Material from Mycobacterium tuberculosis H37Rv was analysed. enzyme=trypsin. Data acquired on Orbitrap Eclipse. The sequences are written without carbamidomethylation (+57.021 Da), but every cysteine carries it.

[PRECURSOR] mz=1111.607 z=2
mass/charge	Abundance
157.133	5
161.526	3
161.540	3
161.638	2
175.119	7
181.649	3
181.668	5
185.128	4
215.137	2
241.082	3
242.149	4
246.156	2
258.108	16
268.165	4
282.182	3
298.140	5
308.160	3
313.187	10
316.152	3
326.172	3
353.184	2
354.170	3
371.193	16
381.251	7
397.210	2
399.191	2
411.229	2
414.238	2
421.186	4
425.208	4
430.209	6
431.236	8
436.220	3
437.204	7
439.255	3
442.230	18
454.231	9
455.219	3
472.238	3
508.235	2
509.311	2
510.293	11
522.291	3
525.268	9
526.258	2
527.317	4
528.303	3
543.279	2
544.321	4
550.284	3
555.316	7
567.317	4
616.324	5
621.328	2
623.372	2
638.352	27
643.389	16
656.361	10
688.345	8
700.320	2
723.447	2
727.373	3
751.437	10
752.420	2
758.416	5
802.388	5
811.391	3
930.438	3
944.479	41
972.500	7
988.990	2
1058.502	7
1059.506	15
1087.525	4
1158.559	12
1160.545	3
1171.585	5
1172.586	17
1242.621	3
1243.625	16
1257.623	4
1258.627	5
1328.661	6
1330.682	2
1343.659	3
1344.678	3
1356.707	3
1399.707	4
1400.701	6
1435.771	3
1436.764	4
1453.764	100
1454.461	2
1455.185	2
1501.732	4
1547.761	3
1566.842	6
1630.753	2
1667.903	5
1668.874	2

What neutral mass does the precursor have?
The value is 2221.199 Da, the product of (m/z − 1.00728) and 2.

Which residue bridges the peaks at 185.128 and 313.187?
A residue mass of 128.059, that of glutamine (Q), matches the observed gap of 128.059.

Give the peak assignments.
y1 +R	175.12
y2 +A	246.16
y4 +GQ	431.24
y5 +I	544.32
y6 +V	643.39
y7 +D	758.42
y9 +GE	944.48
y10 +D	1059.51
y11 +L	1172.59
y12 +A	1243.63
y13 +L	1356.71
y14 +P	1453.76
y15 +L	1566.84
y16 +T	1667.90
b2 +AI	185.13
b3 +Q	313.19
b4 +E	442.23
b5 +L	555.32
b6 +T	656.36
y14-18	1435.77
b4-17	425.21
b6-18	638.35
b7-18	751.44
b7-17	752.42
a2	157.13
a4	414.24
a5	527.32
internal LT	215.14
internal IQ	242.15
internal QE	258.11
internal PLA	282.18
internal IQE-18	353.18
internal IQE	371.19
internal QELT	472.24
internal PLALD	510.29
internal PLALDG	567.32
y14-18+i	1436.76

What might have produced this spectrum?
1) AIQELTLPLALDGEDVIGQAR | very strong

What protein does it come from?
RNA helicase (rhlE, O05855), residues 35 to 55.

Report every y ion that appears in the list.
y1, y2, y4, y5, y6, y7, y9, y10, y11, y12, y13, y14, y15 and y16.

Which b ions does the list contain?
b2, b3, b4, b5 and b6.

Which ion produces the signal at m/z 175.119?
The peak at m/z 175.119 is y1: the last residue (R), charge 1+.